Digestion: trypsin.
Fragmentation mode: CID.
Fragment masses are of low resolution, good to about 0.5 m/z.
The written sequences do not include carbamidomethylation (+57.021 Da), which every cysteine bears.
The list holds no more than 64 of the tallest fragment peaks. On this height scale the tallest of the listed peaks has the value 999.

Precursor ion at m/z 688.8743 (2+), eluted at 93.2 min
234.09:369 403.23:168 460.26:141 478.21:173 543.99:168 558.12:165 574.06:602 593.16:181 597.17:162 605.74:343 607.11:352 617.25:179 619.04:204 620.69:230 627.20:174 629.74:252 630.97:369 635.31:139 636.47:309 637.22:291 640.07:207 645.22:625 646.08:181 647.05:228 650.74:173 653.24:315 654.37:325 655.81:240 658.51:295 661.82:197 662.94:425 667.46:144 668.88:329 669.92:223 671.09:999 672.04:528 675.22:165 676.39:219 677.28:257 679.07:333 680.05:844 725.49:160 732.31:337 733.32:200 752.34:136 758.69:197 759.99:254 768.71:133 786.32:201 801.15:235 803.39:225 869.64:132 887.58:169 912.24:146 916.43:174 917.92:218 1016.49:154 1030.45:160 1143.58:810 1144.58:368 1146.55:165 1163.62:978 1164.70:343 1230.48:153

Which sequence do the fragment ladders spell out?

With m/z 688.8743 and charge 2+, the precursor has a neutral mass of 1375.734 Da.

y-ion ladder, read starting at the C-terminus, from H2O plus a proton (19.018):
y2 234.09: +215.07 = possibly K/Q + S, or N + T (order not shown)
y4 460.26: +226.17 = possibly E + P, or L/I + L/I (order not shown)
y6 645.22: +184.96 = possibly A + N, or G + K/Q (order not shown)
y8 887.58: +242.36 = possibly E + L/I, or K/Q + N (order not shown)
y9 1016.49: +128.91 = E
y10 1163.62: +147.13 = F
What remains between the final y ion and the whole peptide (MH+)? 213.12 = possibly G + R, or N + V (order not shown)

b ladder (N-terminus first), start = proton (1.007):
b? 732.31: +731.30 = a gap (residues unknown)
b? 803.39: +71.08 = A
b? 1030.45: +227.06 = possibly A + R, or K/Q + V, or L/I + N (order not shown)
b? 1143.58: +113.13 = L/I
b? 1230.48: +86.90 = S
Interval from the last b ion to the full peptide (MH+ less H2O): 128.25 = K/Q

Between the cleavages of b 803.39 and y 460.26, by the precursor mass: 114.10 = N
Between the cleavages of b 1030.45 and y 460.26, by the precursor mass: 112.96 = L/I

Sequence with mass gaps: [213.12]FE[242.36]ANLLS(K/Q). Mass does not tell L from I, so L stands for either.

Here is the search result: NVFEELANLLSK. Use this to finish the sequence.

- NV: calculated 213.111, observed 213.12
- EL: calculated 242.127, observed 242.36
Calculated mass 1375.735 Da; observed 1375.734 Da.

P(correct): 0.99
Identified fragments: y10 (1163.62), precursor-18^2 (680.05), b10 (1143.58), y6 (645.22), y2 (234.09), b10 iso1 (1144.58), y10 iso1 (1164.70), b6 (732.31), b7 (803.39), b7-17 (786.32), b6 iso1 (733.32), y6 iso1 (646.08), y8 (887.58), y10-17 (1146.55), b9 (1030.45), y9 (1016.49), b11 (1230.48), y4 (460.26)